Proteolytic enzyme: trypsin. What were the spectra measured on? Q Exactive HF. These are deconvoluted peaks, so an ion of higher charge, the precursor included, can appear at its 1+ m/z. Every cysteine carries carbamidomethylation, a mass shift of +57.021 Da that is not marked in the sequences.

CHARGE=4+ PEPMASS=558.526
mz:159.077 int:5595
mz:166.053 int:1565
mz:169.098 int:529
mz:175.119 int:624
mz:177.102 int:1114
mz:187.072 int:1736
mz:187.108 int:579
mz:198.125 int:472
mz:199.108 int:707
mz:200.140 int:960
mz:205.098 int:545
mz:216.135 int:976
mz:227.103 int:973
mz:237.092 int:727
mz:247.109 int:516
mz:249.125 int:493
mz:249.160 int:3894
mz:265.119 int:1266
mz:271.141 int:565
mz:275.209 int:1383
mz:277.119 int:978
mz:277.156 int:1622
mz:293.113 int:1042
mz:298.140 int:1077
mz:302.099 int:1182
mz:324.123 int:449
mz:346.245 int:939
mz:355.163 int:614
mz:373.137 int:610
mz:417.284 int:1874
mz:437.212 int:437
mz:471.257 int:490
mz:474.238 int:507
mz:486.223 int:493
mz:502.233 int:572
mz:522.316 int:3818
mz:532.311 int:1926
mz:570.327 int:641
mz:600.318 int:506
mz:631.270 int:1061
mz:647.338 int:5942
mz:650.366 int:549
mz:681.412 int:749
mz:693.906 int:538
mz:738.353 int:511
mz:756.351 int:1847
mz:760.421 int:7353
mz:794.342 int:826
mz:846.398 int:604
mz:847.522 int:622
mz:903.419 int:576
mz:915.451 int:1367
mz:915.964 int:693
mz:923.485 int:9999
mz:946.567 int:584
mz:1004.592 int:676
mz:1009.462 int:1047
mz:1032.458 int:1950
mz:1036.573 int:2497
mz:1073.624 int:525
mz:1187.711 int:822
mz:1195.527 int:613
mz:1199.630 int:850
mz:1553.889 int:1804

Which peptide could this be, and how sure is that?
DASKPEAGFEYLYLDDAAKK
How sure: almost certain, 99%
Not ruled out: n/a

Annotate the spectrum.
{"a2": 159.077, "internal-GF-CO": 177.102, "b2": 187.072, "internal-SK-H2O": 198.125, "internal-PE-CO": 199.108, "internal-AK": 200.140, "internal-GF": 205.098, "internal-SK": 216.135, "internal-PE": 227.103, "internal-FE-CO": 249.125, "internal-YL-CO": 249.160, "internal-EY-CO": 265.119, "y2": 275.209, "internal-FE": 277.119, "internal-YL": 277.156, "internal-EY": 293.113, "internal-PEA": 298.140, "internal-DDA": 302.099, "y3": 346.245, "internal-PEAG": 355.163, "internal-DDAA": 373.137, "y4": 417.284, "internal-PEAGF": 502.233, "y5": 532.311, "y10++": 600.318, "internal-PEAGFE": 631.270, "y6": 647.338, "b8-H2O": 738.353, "b8": 756.351, "y7": 760.421, "b9": 903.419, "y16++": 915.451, "y8": 923.485, "b10": 1032.458, "y9": 1036.573, "b11": 1195.527, "y10": 1199.630}